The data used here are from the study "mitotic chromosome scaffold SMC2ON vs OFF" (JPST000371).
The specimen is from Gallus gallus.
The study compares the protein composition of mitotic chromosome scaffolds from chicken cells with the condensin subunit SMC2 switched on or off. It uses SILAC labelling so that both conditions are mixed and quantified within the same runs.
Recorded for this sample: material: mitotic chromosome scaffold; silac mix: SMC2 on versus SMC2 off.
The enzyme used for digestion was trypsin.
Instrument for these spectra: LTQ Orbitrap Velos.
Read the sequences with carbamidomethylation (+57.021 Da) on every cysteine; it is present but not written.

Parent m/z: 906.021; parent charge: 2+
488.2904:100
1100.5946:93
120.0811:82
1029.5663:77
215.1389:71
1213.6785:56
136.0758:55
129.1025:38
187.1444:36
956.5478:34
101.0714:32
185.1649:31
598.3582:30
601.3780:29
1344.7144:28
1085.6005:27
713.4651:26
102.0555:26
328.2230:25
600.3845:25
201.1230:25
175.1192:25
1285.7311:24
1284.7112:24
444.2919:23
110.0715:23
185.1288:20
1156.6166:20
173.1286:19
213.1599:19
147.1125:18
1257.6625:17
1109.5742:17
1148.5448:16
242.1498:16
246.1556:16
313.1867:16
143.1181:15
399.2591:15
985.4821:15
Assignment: TLLAQAIAGELELPMLK (99%)
Mods: none | Matched intensity: 55% | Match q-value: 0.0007
Peak annotations:
101.0714,Imm-Q
102.0555,Imm-E
129.1025,y1-18
147.1125,y1
185.1288,internal-LA
187.1444,a2
215.1389,b2
242.1498,internal-IAG
313.1867,internal-LAQ
328.2230,b3
399.2591,b4
488.2904,y4
598.3582,b6
601.3780,y5
1029.5663,y9
1100.5946,y10
1213.6785,y11
1284.7112,y12